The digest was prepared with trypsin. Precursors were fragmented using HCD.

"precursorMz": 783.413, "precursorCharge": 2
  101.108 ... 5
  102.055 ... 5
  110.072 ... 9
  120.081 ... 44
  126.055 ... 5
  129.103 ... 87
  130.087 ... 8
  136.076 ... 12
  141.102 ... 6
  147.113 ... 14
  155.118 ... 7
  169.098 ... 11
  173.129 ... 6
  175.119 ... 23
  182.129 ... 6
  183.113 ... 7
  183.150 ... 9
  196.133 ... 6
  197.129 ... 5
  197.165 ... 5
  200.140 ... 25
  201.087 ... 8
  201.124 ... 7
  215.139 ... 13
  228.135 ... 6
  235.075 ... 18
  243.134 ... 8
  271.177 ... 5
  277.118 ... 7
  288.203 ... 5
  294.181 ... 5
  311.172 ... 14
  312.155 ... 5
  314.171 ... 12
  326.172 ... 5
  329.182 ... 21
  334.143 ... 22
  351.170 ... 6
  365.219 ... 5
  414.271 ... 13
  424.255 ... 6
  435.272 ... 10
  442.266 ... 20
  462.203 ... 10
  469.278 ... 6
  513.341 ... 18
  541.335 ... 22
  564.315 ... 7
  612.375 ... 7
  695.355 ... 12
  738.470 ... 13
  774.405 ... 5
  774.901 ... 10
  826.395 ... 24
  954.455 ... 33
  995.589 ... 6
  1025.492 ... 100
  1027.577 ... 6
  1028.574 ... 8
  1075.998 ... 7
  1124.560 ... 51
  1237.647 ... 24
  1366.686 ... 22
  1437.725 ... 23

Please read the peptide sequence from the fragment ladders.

Given a precursor m/z of 783.413 and a charge of 2+, the neutral mass equals 1564.811 Da.

The y-ion series, read from the C-terminus, with a start of 19.018 (water plus a proton):
y1 175.119: +156.101 = R
y2 288.203: +113.084 = L/I
y3 435.272: +147.069 = F
y4 564.315: +129.043 = E
y5 695.355: +131.040 = M
y6 826.395: +131.040 = M
y7 954.455: +128.060 = Q
y8 1025.492: +71.037 = A
y9 1124.560: +99.068 = V
y10 1237.647: +113.087 = L/I
y11 1366.686: +129.039 = E
y12 1437.725: +71.039 = A
Spacing between the final y ion and MH+: 128.09 = K

Reading from the N-terminal end, the b series starts at a proton (1.007):
b2 200.140: +199.133 = a gap that fits A + K (order open)
b3 329.182: +129.042 = E
b4 442.266: +113.084 = L/I
b5 541.335: +99.069 = V
b6 612.375: +71.040 = A

Peptide: KAELVAQMMEFIR | calculated mass: 1564.811 Da. The masses do not tell L from I, so that choice is not read from the ladders.

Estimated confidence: 0.99
Ions assigned:
101.108 → a1+
102.055 → E immonium
120.081 → F immonium
175.119 → y1+
182.129 → b2-H2O+
183.113 → b2-NH3+
200.140 → b2+
201.087 → internal AE
215.139 → internal EL-CO
243.134 → internal EL
271.177 → y2-NH3+
277.118 → internal EF
288.203 → y2+
311.172 → b3-H2O+
312.155 → b3-NH3+
314.171 → internal AEL
329.182 → b3+
414.271 → a4+
424.255 → b4-H2O+
435.272 → y3+
442.266 → b4+
513.341 → a5+
541.335 → b5+
564.315 → y4+
612.375 → b6+
695.355 → y5+
774.405 → precursor-H2O++
774.901 → precursor-NH3++
826.395 → y6+
954.455 → y7+
1025.492 → y8+
1124.560 → y9+
1237.647 → y10+
1366.686 → y11+
1437.725 → y12+